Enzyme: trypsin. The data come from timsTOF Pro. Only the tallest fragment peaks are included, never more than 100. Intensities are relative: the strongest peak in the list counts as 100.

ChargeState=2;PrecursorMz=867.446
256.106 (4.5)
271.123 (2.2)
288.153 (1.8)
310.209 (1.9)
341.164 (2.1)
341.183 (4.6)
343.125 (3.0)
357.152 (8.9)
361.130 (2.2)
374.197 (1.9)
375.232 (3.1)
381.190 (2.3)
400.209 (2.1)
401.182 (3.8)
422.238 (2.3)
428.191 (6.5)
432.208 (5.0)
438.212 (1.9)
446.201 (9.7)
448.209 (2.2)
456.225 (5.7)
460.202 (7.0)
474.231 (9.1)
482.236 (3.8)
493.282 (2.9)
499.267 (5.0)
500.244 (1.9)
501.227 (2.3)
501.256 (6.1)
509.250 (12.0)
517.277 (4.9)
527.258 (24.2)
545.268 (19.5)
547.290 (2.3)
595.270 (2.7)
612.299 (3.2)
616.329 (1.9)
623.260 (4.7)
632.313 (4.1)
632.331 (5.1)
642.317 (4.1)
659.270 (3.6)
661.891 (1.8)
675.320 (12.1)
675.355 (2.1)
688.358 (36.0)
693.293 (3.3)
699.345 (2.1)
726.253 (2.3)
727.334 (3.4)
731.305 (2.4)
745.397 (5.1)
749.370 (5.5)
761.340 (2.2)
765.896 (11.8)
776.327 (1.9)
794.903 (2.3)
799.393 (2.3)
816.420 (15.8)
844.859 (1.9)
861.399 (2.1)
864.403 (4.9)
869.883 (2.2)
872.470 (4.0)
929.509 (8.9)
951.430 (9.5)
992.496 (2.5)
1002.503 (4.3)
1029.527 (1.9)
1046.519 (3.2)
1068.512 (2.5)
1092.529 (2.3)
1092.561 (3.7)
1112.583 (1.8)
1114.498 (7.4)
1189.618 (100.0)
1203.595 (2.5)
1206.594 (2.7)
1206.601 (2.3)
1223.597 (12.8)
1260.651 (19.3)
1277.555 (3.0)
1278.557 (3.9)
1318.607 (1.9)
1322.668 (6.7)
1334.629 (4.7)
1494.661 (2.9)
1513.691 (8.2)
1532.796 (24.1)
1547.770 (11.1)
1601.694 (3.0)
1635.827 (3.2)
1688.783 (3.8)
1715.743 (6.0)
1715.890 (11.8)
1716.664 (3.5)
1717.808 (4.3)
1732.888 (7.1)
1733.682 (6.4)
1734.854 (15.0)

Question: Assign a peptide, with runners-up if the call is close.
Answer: VSWTAPYIQPSEISR
Reliability: 0.99

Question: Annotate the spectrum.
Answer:
y3+	375.232
internal-SWTA	446.201
b4-H2O+	456.225
b4+	474.231
a5+	517.277
b5-H2O+	527.258
b5+	545.268
b6+	642.317
y6+	688.358
y7-NH3+	799.393
y7+	816.420
y8+	929.509
b9+	1046.519
y9+	1092.561
y10+	1189.618
y11+	1260.651
y13+	1547.770

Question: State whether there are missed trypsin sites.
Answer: The peptide contains none.

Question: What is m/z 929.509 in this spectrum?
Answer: That peak, m/z 929.509, is y8+: the last 8 residues (IQPSEISR), charge 1+.

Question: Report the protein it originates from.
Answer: Fibronectin (A0A8C1RJK7, Cyprinus carpio), residues 1378 to 1392; it is shared, with other genes numbering 22.